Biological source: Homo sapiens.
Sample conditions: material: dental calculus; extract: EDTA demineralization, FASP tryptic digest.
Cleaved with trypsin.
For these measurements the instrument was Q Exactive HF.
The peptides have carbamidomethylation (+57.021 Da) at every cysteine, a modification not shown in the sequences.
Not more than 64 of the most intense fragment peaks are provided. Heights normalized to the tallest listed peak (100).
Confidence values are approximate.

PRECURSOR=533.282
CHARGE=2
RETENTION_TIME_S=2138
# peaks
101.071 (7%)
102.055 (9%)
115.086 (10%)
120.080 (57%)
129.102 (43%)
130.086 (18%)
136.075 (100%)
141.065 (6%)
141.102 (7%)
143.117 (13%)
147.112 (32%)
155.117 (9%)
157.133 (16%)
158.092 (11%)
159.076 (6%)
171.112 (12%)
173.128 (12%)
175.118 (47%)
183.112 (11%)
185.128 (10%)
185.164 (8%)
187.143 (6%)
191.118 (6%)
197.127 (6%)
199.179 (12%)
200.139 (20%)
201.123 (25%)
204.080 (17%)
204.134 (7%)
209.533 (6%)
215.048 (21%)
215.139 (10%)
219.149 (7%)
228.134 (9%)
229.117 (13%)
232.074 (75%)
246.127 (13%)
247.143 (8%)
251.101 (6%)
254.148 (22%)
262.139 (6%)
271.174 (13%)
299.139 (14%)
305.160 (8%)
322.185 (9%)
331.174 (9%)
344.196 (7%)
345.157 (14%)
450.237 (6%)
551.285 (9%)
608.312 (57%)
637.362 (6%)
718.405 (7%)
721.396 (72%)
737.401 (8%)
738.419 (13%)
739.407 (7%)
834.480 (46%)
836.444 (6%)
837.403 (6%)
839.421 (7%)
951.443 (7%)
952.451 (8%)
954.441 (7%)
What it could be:
- ACIIGTQFR: 99%
Modified residues: only the fixed ones
Explained intensity: 39%
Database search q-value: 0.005
Protein: Myeloperoxidase (MPO, P05164)
Protein positions: 662-670
Precursor neutral mass: 1064.549 Da
Peptide ends: one end was not made by the enzyme
Order taken from the database: A1-C2, G5-Q7
Annotation:
* 101.071 = imm. Q
* 120.080 = imm. F
* 158.092 = y1-NH3
* 175.118 = y1
* 204.080 = a2
* 232.074 = b2
* 305.160 = y2-NH3
* 322.185 = y2
* 345.157 = b3
* 608.312 = y5
* 721.396 = y6
* 834.480 = y7